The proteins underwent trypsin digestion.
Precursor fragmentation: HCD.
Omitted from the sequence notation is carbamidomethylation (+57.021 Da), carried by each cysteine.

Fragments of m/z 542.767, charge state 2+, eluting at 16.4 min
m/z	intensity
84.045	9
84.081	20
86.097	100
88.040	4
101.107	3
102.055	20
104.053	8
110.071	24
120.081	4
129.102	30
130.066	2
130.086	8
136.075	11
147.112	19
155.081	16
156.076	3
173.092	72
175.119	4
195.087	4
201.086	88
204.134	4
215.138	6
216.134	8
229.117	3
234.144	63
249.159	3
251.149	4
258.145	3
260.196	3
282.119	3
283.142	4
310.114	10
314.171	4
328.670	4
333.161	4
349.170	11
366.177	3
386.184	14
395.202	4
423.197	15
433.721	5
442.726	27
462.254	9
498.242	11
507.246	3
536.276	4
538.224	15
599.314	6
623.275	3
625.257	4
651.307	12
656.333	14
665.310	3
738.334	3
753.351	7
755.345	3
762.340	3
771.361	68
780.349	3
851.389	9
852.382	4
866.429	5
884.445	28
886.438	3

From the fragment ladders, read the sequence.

The 2+ precursor at m/z 542.767 corresponds to a neutral mass of 1083.519 Da.

Stepping through the y ions from the C-terminus, beginning from water plus a proton (19.018):
y1 147.112: +128.094 = K
y2 234.144: +87.032 = S
y3 349.170: +115.026 = D
y4 462.254: +113.084 = L/I
y5 599.314: +137.060 = H
y6 656.333: +57.019 = G
y7 771.361: +115.028 = a gap consistent with D
y8 884.445: +113.084 = L/I
Whole peptide (MH+) minus the last y ion: 200.08 = a gap that could be A + E

b series, read from the N-terminus, beginning at a proton (1.007):
b2 201.086: +200.079 = a gap that could be A + E
b3 314.171: +113.085 = L/I
b? 623.275: +309.104 = a stretch of undetermined residues
b? 851.389: +228.114 = a gap that could be D + L/I, or E + V
End of the b ladder to MH+ - H2O: 215.13 = a gap that could be K + S

Together the steps give [gap 200.079]L[gap 115.028]GHLDSK, with each open stretch written as its mass. I and L are not distinguished.

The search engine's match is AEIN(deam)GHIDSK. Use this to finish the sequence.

- AE: calculated 200.080, observed 200.079
- N(deam): calculated 115.027, observed 115.028
The whole peptide comes to 1083.520 Da, against 1083.519 measured.

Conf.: 0.99
Fragment ions:
- immonium E-H2O, 84.045
- immonium K-NH3, 84.081
- immonium L/I, 86.097
- immonium D, 88.040
- immonium K, 101.107
- immonium E, 102.055
- immonium H, 110.071
- y_1-H2O, 129.102
- y_1-NH3, 130.086
- y_1, 147.112
- a_2, 173.092
- int. GH, 195.087
- b_2, 201.086
- y_2-H2O, 216.134
- int. IN(deam), 229.117
- y_2, 234.144
- int. HI, 251.149
- int. N(deam)GH, 310.114
- b_3, 314.171
- y_6²⁺, 328.670
- y_3, 349.170
- int. HID, 366.177
- y_7²⁺, 386.184
- int. IN(deam)GH, 423.197
- y_8-H2O²⁺, 433.721
- y_8²⁺, 442.726
- y_4, 462.254
- y_9-H2O²⁺, 498.242
- y_9²⁺, 507.246
- y_5, 599.314
- b_6, 623.275
- y_6, 656.333
- y_7-H2O, 753.351
- y_7, 771.361
- b_8, 851.389
- y_8-H2O, 866.429
- y_8, 884.445